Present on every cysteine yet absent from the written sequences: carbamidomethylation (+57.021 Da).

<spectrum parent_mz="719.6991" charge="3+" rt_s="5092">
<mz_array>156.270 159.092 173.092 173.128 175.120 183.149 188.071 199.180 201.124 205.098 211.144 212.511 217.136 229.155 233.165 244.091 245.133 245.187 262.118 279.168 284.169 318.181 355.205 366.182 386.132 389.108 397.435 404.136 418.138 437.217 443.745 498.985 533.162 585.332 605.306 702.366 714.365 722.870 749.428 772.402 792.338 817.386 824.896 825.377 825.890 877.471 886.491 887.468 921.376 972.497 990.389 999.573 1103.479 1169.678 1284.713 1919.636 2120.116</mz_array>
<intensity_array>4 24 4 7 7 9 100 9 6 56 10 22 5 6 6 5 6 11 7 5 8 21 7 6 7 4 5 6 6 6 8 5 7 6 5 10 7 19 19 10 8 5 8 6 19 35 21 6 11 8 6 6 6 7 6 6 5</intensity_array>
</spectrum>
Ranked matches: {"GDSGSPLVCN[Deamidated]GLIHGIASFVR": "90%"}
Mods: deamidation on N10 | Formula: C93H149N27O30S | Calculated mass: 2156.0684 Da | Mass error: +3.3 ppm | Intensity explained: 25% | Protein match: Neutrophil elastase (ELANE, P08246) | Residues: 200-220 | Protein's organism: Homo sapiens | Neutral mass: 2156.075 Da
What each peak is: 175.120 y1+ | 386.132 b5-H2O+ | 404.136 b5+ | 443.745 y8++ | 585.332 y11++ | 714.365 y13-NH3++ | 722.870 y13++ | 749.428 y7+ | 772.402 y14++ | 877.471 y16++ | 886.491 y8+ | 999.573 y9+ | 1169.678 y11+ | 1284.713 y12+

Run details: Sample source (organism): Homo sapiens. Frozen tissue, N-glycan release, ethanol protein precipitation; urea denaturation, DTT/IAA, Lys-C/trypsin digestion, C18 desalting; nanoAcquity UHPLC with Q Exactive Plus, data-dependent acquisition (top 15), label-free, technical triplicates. Precursors were fragmented using HCD.